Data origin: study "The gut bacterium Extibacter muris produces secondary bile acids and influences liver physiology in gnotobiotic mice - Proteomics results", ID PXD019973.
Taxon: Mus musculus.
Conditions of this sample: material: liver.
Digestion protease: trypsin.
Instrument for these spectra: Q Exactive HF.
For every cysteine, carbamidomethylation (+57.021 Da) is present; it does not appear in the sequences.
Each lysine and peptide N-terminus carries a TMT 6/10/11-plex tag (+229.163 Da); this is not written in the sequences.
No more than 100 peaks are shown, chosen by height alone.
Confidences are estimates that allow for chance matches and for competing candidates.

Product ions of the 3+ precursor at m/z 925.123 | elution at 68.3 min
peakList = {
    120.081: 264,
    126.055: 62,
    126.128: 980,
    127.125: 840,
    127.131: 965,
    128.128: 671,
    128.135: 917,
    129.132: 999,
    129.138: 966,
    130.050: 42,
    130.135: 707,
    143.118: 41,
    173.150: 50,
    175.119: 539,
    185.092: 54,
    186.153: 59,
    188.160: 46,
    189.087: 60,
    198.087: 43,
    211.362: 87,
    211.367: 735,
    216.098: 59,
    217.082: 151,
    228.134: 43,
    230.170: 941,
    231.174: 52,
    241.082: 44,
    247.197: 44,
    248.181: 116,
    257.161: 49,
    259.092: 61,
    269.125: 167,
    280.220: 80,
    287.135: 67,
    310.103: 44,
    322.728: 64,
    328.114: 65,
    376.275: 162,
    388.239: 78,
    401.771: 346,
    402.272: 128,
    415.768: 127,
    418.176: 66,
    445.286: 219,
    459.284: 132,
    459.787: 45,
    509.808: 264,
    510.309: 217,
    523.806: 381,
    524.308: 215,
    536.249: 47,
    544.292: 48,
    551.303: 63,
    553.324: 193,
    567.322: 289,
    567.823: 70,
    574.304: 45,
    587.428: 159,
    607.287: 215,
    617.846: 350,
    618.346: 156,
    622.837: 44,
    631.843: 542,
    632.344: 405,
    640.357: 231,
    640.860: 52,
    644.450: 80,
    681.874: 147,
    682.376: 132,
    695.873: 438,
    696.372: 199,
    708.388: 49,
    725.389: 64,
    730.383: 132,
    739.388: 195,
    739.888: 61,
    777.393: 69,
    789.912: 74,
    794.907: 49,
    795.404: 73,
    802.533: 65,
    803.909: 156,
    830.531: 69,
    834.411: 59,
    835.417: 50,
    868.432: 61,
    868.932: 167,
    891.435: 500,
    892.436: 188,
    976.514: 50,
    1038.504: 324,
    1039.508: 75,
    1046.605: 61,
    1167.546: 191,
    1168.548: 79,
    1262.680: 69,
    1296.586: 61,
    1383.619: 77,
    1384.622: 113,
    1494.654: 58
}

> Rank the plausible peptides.
KGWSESEQSEEFGGGIATMER
Match confidence: 99%

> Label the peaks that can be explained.
120.081 imm(F); 126.128 reporter; 127.125 reporter; 127.131 reporter; 128.128 reporter; 128.135 reporter; 129.132 reporter; 129.138 reporter; 130.135 reporter; 175.119 y1; 189.087 int SE-CO; 198.087 int QS-H2O; 216.098 int QS; 217.082 int SE; 228.134 int GGI; 230.170 cleaved tag; 231.174 cleaved tag isotope; 241.082 int EE-H2O; 259.092 int EE; 287.135 y2-NH3; 322.728 b2++; 415.768 b3++; 418.176 y3-NH3; 459.284 b4++; 459.787 b4++ isotope; 523.806 b5++; 524.308 b5++ isotope; 536.249 y4; 567.322 b6++; 567.823 b6++ isotope; 587.428 b1; 607.287 y5; 622.837 b7-H2O++; 631.843 b7++; 632.344 b7++ isotope; 644.450 b2; 695.873 b8++; 696.372 b8++ isotope; 730.383 b9-H2O++; 739.388 b9++; 739.888 b9++ isotope; 777.393 y7; 794.907 b10-H2O++; 795.404 b10-NH3++; 802.533 a3; 803.909 b10++; 830.531 b3; 834.411 y8; 835.417 y8 isotope; 868.432 b11++; 891.435 y9; 892.436 y9 isotope; 1038.504 y10; 1039.508 y10 isotope; 1046.605 b5; 1167.546 y11; 1168.548 y11 isotope; 1262.680 b7; 1296.586 y12; 1383.619 y13; 1384.622 y13 isotope; 1494.654 y14-NH3